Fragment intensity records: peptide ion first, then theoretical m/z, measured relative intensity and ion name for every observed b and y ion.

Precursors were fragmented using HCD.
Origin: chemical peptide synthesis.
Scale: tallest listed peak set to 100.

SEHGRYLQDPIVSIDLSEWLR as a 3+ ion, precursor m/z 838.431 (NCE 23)
175.119,9 y1
288.203,4 y2
354.141,3 b3
422.209,1 b7++
474.282,8 y3
486.238,10 b8++
516.280,1 y8++
543.752,64 b9++
559.796,1 y9++
567.263,1 b5
592.278,35 b10++
603.325,9 y4
609.330,6 y10++
648.820,97 b11++
690.357,26 y5
698.354,100 b12++
714.398,23 y12++
741.870,36 b13++
771.912,4 y13++
798.412,12 b14++
803.441,16 y6
843.411,4 b7
855.926,31 b15++
912.468,18 b16++
918.468,52 y7
955.984,9 b17++
971.469,7 b8
1020.505,7 b18++
1031.552,18 y8
1080.576,3 y18++
1086.496,23 b9
1113.545,2 b19++
1118.584,58 y9
1149.105,2 y19++
1170.087,6 b20++
1217.652,33 y10
1296.633,5 b11
1330.737,2 y11
1395.702,2 b12
1427.789,10 y12
1542.816,1 y13

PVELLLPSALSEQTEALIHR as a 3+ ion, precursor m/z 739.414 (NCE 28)
175.119,6 y1
197.128,25 b2
312.178,9 y2
326.171,26 b3
420.240,1 y7++
425.262,10 y3
439.255,26 b4
538.346,4 y4
548.791,2 y9++
552.339,27 b5
592.307,4 y10++
609.383,6 y5
648.849,3 y11++
665.423,28 b6
684.367,2 y12++
738.426,9 y6
776.410,100 y14++
832.952,48 y15++
839.473,12 y7
889.494,20 y16++
920.545,4 b9
946.036,13 y17++
967.532,8 y8
1010.557,22 y18++
1033.629,2 b10
1060.092,3 y19++
1096.575,5 y9
1183.607,11 y10
1296.691,2 y11
1551.812,5 y14

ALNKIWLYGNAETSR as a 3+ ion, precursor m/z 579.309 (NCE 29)
175.119,5 y1
185.128,18 b2
262.151,5 y2
363.199,29 y3
427.266,4 b4
449.207,3 y8++
492.241,37 y4
540.350,20 b5
563.278,34 y5
622.843,3 b11++
677.321,29 y6
726.430,39 b6
734.343,100 y7
776.399,10 y13++
839.514,38 b7
897.406,57 y8
1002.577,5 b8
1010.490,9 y9
1196.569,14 y10

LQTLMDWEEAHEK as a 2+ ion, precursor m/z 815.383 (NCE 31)
147.113,4 y1
242.150,97 b2
276.155,10 y2
343.198,55 b3
413.214,49 y3
456.282,5 b4
464.712,1 y7++
484.251,35 y4
522.225,2 y8++
587.322,1 b5
587.745,6 y9++
613.294,27 y5
644.287,4 y10++
694.811,6 y11++
702.349,2 b6
742.330,26 b12++
742.337,26 y6
758.840,3 y12++
928.416,61 y7
1043.443,76 y8
1174.483,90 y9
1287.567,41 y10
1388.615,100 y11
1483.652,1 b12

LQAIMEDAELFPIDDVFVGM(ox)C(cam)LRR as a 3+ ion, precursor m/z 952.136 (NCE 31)
175.119,11 y1
242.150,85 b2
313.187,100 b3
426.271,7 b4
577.302,8 y9++
634.816,16 y10++
797.397,12 y13++
870.932,8 y14++
927.474,8 y15++
991.995,4 y16++
1027.514,13 y17++
1054.528,6 y8
1085.027,9 y18++
1149.548,9 y19++
1153.597,5 y9
1215.068,13 y20++
1268.624,3 y10
1271.611,5 y21++
1307.129,7 y22++

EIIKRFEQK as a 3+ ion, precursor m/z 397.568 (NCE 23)
147.113,8 y1
243.134,6 b2
275.171,7 y2
354.195,11 y5++
394.245,1 b6++
418.243,35 y6++
458.766,6 b7++
474.785,100 y7++
522.795,37 b8++
531.327,14 y8++
551.282,3 y4
707.383,2 y5
787.482,1 b6
835.478,1 y6

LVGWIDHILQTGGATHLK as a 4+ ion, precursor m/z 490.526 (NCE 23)
147.113,8 y1
213.160,38 b2
260.197,5 y2
270.181,2 b3
285.174,2 y5++
313.685,2 y6++
342.195,10 y7++
392.719,16 y8++
397.256,2 y3
456.261,1 b4
456.749,7 y9++
498.303,9 y4
501.947,6 y14+++
513.291,5 y10++
563.974,7 y15+++
569.341,6 y5
569.345,6 b5
582.981,100 y16+++
588.332,3 b10++
616.004,21 y17+++
626.362,20 y6
638.362,2 y12++
638.856,2 b11++
683.383,28 y7
684.372,11 b6
695.875,11 y13++
695.878,11 b13++
752.418,26 y14++
784.431,28 y8
873.968,3 y16++
912.490,2 y9

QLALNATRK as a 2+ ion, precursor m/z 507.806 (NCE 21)
147.113,26 y1
242.150,42 b2
303.214,5 y2
313.187,19 b3
387.235,21 y7++
426.271,5 b4
434.754,9 b8++
443.777,7 y8++
589.342,43 y5
702.426,39 y6
773.463,100 y7

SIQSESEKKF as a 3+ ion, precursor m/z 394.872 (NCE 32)
166.086,89 y1
201.123,44 b2
294.181,100 y2
319.679,24 y5++
329.182,4 b3
384.200,10 y6++
422.276,67 y3
427.716,30 y7++
491.746,6 y8++
551.319,20 y4
638.351,58 y5
767.393,19 y6
854.425,32 y7

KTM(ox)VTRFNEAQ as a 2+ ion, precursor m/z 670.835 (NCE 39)
147.076,100 y1
218.114,32 y2
230.150,15 b2
347.156,2 y3
367.205,3 b6++
377.185,4 b3
440.739,1 b7++
461.199,1 y4
476.254,3 b4
497.761,7 b8++
562.282,20 b9++
577.301,1 b5
597.800,8 b10++
608.267,1 y5
733.403,2 b6
764.369,16 y6
865.416,33 y7
964.485,33 y8
994.514,3 b8
1111.520,10 y9
1123.556,6 b9
1194.594,5 b10
1212.568,11 y10

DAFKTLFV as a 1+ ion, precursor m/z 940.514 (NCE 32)
187.071,15 b2
265.155,12 y2
334.140,43 b3
462.235,40 b4
563.282,100 b5
607.381,23 y5
676.366,55 b6
754.450,6 y6
823.435,21 b7

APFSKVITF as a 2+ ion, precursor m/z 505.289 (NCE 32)
166.086,70 y1
169.097,41 b2
267.134,61 y2
316.166,5 b3
403.198,5 b4
469.771,100 y8++
531.293,13 b5
607.381,8 y5
630.361,20 b6
694.413,34 y6
743.445,17 b7
841.482,44 y7
844.493,7 b8